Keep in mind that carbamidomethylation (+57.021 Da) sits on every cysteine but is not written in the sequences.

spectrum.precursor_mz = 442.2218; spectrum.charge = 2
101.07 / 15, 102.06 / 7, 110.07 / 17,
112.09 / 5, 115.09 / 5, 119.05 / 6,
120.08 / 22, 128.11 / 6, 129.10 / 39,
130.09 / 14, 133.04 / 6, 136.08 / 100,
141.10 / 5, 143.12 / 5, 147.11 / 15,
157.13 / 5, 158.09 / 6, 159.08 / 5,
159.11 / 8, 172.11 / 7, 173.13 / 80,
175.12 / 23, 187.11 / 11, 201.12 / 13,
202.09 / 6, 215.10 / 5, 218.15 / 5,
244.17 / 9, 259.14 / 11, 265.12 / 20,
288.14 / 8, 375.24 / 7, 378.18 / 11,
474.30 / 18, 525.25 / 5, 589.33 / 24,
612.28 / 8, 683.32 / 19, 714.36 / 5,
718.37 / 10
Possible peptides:
* TVASFCAK (0.99)
Calculated monoisotopic mass: 882.4269 Da | Precursor error: +2.4 ppm | Share of listed intensity explained: 41% | Backbone bonds with an ion: 6 of 7 | Protein match: Putative cryptochrome DASH, mitochondrial (cry, Q7SI68) | Species: Neurospora crassa | Observed mass: 882.429 Da | Stretches of unproven order: T1-V2
Assigned peaks: immonium F at 120.08; y1-18 at 129.10; y1-17 at 130.09; immonium C(cam) at 133.04; y1 at 147.11; a2 at 173.13; b2 at 201.12; y2 at 218.15; a3 at 244.17; y3 at 378.18; y4 at 525.25; y5 at 612.28; y6 at 683.32

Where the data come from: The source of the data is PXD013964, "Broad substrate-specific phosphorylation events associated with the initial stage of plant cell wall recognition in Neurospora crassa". Sample origin: Neurospora crassa. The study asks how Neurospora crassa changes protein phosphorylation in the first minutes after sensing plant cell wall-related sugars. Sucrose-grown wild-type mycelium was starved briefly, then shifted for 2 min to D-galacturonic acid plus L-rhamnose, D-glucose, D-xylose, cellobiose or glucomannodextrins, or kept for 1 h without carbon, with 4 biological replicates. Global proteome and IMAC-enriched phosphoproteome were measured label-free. Sample conditions: strain: FGSC 2489; genotype: wild type; medium: Vogel's salts, pre-grown on 2% sucrose; treatment: D-galacturonic acid + L-rhamnose; dose: 1 mM each; time: 2 minute. Digestion: trypsin. Data acquired on Q Exactive.